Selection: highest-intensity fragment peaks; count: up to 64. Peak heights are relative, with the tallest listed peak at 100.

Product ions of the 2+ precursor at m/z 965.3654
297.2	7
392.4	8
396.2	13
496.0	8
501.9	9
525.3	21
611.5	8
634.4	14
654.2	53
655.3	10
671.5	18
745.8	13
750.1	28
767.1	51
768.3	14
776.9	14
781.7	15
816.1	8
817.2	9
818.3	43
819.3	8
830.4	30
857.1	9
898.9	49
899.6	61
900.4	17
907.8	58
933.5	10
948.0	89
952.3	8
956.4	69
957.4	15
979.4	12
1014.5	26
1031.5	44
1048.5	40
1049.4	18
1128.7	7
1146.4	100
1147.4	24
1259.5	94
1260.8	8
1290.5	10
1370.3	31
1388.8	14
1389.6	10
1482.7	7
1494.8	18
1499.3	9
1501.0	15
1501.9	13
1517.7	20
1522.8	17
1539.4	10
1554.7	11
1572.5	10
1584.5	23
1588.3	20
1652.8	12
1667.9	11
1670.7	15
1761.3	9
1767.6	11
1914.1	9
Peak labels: 634.4 y5 | 1031.5 y8 +DS[Phospho]D | 1146.4 y9 +D | 1259.5 y10 +L | 1388.8 y11 +E | 1517.7 y12 +E | 830.4 y14++ +AA | 671.5 b7 | 899.6 b9 +LD | 1014.5 b10 +D | 818.3 y7-H3PO4 | 933.5 y8-H3PO4 | 1048.5 y9-H3PO4 | 1128.7 y9-H2O | 1290.5 y11-H3PO4 | 781.7 y14-H3PO4++ | 817.2 y15-H3PO4++ | 857.1 y15-H2O++ | 396.2 b5-NH3 | 525.3 b6-NH3 | 654.2 b7-NH3 | 956.4 precursor-H2O++ | 655.3 b7-NH3 13C | 819.3 y7-H3PO4 13C | 900.4 b9 13C | 1049.4 y9-H3PO4 13C | 1147.4 y9 13C
Interpretation: QAAAAEELDDS[Phospho]DNEEDK (0.99)
Chemical formula: C72H113N20O40P; Intensity explained: 54%; Bond coverage: 8 of 16; Measured neutral mass: 1928.716 Da; Order taken from the database: Q1-A3, S11-D12, N13-K17

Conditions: Sample conditions: organism: Chlamydomonas reinhardtii; material: cells; genotype: wild type; medium: photoautotrophic, nitrogen-deficient, air with 5% CO2. Digestion enzyme: trypsin. For these measurements the instrument was LTQ Orbitrap. The fragment scans are low resolution (about ±0.5 m/z).